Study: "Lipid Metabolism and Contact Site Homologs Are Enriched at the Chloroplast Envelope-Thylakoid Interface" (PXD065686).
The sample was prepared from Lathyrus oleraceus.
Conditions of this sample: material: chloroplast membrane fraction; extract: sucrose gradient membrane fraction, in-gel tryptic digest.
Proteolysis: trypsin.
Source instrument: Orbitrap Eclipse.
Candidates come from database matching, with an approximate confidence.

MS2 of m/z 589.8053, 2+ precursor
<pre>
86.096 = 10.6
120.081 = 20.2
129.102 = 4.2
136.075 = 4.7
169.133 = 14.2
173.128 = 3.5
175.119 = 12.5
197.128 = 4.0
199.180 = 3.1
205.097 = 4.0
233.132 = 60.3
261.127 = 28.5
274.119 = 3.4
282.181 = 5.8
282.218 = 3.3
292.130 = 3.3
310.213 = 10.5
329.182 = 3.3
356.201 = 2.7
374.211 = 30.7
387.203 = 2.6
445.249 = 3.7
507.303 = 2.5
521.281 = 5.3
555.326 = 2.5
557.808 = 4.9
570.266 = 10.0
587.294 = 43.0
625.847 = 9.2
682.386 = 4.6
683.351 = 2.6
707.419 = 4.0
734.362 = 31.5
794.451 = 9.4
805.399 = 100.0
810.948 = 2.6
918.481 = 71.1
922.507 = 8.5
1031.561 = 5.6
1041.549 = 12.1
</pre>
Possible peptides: {"M(ox)LIAFPWER": "high, 99%"}
Formula: C56H83N13O13S
Precursor mass error: +0.5 ppm
Intensity explained: 79%
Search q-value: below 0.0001
Source protein: Peptidase S49 domain-containing protein (KIW84_010733, A0A9D4YPC1)
Protein positions: 117-125
Residues the ladder does not order: P6-E8
Peak annotations:
175.12,y1
587.29,y4
734.36,y5
805.40,y6
918.48,y7
1031.56,y8
261.13,b2
374.21,b3
445.25,b4
570.27,y4-NH3
197.13,b2-CH4SO
310.21,b3-CH4SO
356.20,b3-H2O
233.13,a2
557.81,parent-CH4SO++
86.10,imm. L/I
120.08,imm. F
Further peaks fit a co-eluting peptide: FGSIISGALQSSLFGKR [z=3] - b2 205.10, b3 292.13, y4 507.30, y6 707.42, y7 794.45, y8 922.51